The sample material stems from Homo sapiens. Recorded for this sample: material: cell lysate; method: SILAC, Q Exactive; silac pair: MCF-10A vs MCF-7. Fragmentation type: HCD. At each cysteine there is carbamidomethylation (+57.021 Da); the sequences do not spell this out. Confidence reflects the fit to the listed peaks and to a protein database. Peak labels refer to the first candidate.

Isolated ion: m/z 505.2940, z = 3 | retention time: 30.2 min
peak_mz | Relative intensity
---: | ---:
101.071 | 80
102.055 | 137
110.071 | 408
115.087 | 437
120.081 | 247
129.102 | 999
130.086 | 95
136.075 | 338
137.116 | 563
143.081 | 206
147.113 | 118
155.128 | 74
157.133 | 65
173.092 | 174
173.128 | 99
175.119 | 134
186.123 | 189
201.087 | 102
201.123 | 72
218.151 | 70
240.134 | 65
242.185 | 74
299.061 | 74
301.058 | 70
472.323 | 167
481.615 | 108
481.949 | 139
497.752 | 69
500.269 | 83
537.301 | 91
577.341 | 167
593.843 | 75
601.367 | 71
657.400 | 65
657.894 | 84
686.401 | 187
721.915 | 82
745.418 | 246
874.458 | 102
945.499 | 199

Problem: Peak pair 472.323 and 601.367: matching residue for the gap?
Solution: Observed difference: 129.044. Matching residue: glutamate (E). Residue mass: 129.043.

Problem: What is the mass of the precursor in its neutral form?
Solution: Multiplying (m/z − 1.00728) by 3 gives a neutral mass of 1512.860 Da.

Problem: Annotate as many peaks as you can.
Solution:
472.32,y4
601.37,y5 +E
745.42,y7 +GS
874.46,y8 +E
945.50,y9 +A
537.30,y10^2 +K
593.84,y11^2 +L
657.89,y12^2 +K
686.40,y13^2 +G
721.92,y14^2 +A
481.62,y14^3
143.08,b2 +AA
115.09,a2
102.06,imm. E
481.95,y14^3 M+1

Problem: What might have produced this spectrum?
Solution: AAGKLKAEGSEIRLA
Certainty: near certain, 99%